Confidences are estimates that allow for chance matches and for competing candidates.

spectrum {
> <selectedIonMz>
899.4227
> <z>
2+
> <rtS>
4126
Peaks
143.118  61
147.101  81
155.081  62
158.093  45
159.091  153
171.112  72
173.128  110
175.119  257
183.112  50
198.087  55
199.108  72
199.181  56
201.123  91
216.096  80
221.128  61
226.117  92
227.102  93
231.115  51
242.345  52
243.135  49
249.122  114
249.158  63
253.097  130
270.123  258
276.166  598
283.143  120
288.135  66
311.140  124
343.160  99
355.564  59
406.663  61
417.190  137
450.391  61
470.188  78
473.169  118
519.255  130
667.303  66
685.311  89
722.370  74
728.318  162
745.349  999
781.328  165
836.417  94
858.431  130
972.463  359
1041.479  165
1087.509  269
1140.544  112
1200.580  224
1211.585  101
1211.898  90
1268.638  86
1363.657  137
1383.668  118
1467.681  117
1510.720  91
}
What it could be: {"WTFYLDNIPEQDTR": "very strong"}
Modifications: none
Elemental formula: C82H116N20O26
Precursor mass error: -3.4 ppm
Share of listed intensity explained: 64%
Bonds covered: 10 of 13
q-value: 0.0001
Species: Madurella mycetomatis
Neutral mass: 1796.831 Da
Order not shown by the fragments: W1-T2, P9-E10, Q11-D12
Peak annotations: 158.093 y1-17; 159.091 imm W; 175.119 y1; 199.108 internal PE-28; 221.128 internal TF-28; 227.102 internal PE; 231.115 internal TF-18; 249.122 internal TF; 270.123 b2-18; 276.166 y2; 283.143 internal FY-28; 288.135 b2; 311.140 internal FY; 343.160 internal LDN; 417.190 b3-18; 470.188 internal PEQD; 519.255 y4; 728.318 y6-17; 745.349 y6; 858.431 y7; 972.463 y8; 1087.509 y9; 1200.580 y10; 1363.657 y11; 1510.720 y12

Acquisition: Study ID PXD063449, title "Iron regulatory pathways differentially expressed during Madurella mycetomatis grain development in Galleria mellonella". Sample: Madurella mycetomatis. enzyme=trypsin. Acquired on Q Exactive with HCD.